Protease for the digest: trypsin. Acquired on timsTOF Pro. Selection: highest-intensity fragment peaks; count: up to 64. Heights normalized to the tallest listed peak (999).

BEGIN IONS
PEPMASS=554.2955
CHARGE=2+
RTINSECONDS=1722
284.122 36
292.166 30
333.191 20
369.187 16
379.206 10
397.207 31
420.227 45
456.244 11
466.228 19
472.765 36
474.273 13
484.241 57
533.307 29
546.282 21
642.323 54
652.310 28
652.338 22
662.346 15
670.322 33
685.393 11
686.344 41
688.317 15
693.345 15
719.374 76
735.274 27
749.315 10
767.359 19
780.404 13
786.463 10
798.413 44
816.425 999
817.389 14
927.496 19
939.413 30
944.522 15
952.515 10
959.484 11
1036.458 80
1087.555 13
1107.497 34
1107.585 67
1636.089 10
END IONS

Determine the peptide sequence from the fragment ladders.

The neutral mass is 1106.576 Da for the 2+ precursor at m/z 554.2955.

y ladder, starting at 19.018 for water plus a proton, read from the C-terminus:
y2 333.191: +314.173 = a gap that could be K + W
y3 420.227: +87.036 = S
y4 533.307: +113.080 = L/I
y5 662.346: +129.039 = E
y6 719.374: +57.028 = G
y7 816.425: +97.051 = P
y8 944.522: +128.097 = K
Step from the final y ion to the whole peptide (MH+): 163.06 = Y

These steps get as far as YKPGELS<gap 314.173>, leaving the gaps open. Leu and Ile weigh the same, so both are written L.

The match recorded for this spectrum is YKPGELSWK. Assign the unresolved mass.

314.173 Da is WK, whose residues add up to 314.174.
Peptide mass: 1106.576 Da (calculated).

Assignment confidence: very strong, 99%
Identified fragments: {"292.166": "b2", "333.191": "y2", "397.207": "PGEL internal", "420.227": "y3", "472.765": "y8++", "484.241": "PGELS internal", "533.307": "y4", "662.346": "y5", "670.322": "PGELSW internal", "719.374": "y6", "798.413": "y7-H2O", "816.425": "y7", "927.496": "y8-NH3", "944.522": "y8", "1107.585": "parent"}